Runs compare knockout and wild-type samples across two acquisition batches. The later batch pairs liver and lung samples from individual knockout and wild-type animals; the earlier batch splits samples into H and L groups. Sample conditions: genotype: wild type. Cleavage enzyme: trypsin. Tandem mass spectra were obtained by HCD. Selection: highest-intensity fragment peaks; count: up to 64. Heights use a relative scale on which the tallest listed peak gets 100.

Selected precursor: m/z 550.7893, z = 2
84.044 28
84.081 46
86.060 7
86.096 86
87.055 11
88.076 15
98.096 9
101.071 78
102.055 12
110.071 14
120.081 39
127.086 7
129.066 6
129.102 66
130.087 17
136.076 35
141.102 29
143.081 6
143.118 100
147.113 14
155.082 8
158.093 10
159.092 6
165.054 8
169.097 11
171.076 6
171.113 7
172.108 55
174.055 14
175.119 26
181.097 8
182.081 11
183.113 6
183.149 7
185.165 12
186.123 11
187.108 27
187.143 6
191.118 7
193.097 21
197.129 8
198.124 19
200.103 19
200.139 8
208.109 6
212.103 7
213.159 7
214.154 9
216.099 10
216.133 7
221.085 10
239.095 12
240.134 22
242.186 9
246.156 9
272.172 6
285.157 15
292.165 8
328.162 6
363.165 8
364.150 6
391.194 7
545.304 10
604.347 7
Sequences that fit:
  (+57.02)-AAQLDGLEAR, 50%
  something else, 50%
Observed mass: 1099.564 Da
Assigned peaks:
84.044 28 (imm E-H2O)
84.081 46 (unknown)
86.060 7 (unknown)
86.096 86 (imm L/I)
87.055 11 (unknown)
88.076 15 (unknown)
98.096 9 (unknown)
101.071 78 (a1)
102.055 12 (imm E)
110.071 14 (unknown)
120.081 39 (unknown)
127.086 7 (unknown)
129.066 6 (b1)
129.102 66 (unknown)
130.087 17 (unknown)
136.076 35 (unknown)
141.102 29 (unknown)
143.081 6 (unknown)
143.118 100 (unknown)
147.113 14 (unknown)
155.082 8 (unknown)
158.093 10 (y1-NH3)
159.092 6 (unknown)
165.054 8 (unknown)
169.097 11 (unknown)
171.076 6 (unknown)
171.113 7 (unknown)
172.108 55 (a2)
174.055 14 (unknown)
175.119 26 (y1)
181.097 8 (unknown)
182.081 11 (unknown)
183.113 6 (unknown)
183.149 7 (unknown)
185.165 12 (unknown)
186.123 11 (unknown)
187.108 27 (unknown)
187.143 6 (unknown)
191.118 7 (unknown)
193.097 21 (unknown)
197.129 8 (unknown)
198.124 19 (unknown)
200.103 19 (b2)
200.139 8 (unknown)
208.109 6 (unknown)
212.103 7 (unknown)
213.159 7 (unknown)
214.154 9 (unknown)
216.099 10 (unknown)
216.133 7 (unknown)
221.085 10 (unknown)
239.095 12 (unknown)
240.134 22 (unknown)
242.186 9 (unknown)
246.156 9 (y2)
272.172 6 (unknown)
285.157 15 (unknown)
292.165 8 (unknown)
328.162 6 (b3)
363.165 8 (unknown)
364.150 6 (unknown)
391.194 7 (unknown)
545.304 10 (y5)
604.347 7 (unknown)